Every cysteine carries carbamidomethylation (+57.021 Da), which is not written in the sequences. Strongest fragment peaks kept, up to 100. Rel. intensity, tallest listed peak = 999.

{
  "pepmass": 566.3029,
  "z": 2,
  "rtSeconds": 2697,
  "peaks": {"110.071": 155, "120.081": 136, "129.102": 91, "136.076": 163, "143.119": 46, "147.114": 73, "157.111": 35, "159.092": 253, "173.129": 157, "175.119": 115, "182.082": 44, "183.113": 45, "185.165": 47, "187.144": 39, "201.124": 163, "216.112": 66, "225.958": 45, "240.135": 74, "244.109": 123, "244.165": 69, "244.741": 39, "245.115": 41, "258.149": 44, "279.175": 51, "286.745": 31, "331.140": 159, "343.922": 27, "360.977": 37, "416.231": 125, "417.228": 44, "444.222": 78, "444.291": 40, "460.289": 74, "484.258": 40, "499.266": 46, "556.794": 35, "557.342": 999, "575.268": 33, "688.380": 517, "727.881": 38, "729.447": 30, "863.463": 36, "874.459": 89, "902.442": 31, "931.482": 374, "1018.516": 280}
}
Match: LSGWMPTAIR (firm, 99%)
PTMs: none; Theoretical neutral mass: 1130.5906 Da; Matched intensity: 73%; Bond coverage: 7 of 9; Stretches of unproven order: T7-I9
What each peak is: 557.342 = y5 | 688.380 = y6 | 931.482 = y8 | 1018.516 = y9 | 159.092 = Imm-W | 201.124 = b2 | 331.140 = internal SGW | 173.129 = a2 | 416.231 = a4 | 244.109 = internal GW | 175.119 = y1 | 874.459 = y7 | 444.222 = b4 | 240.135 = b3-H2O | 460.289 = y4 | 216.112 = internal GW-CO | 279.175 = y5^2+ | 183.113 = b2-H2O | 258.149 = b3 | 157.111 = y1-H2O | 575.268 = b5

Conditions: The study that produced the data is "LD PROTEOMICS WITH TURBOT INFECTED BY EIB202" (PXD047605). The material is from Scophthalmus maximus. Protein cleavage by trypsin. Tandem mass spectra were obtained on Q Exactive HF by means of HCD fragmentation.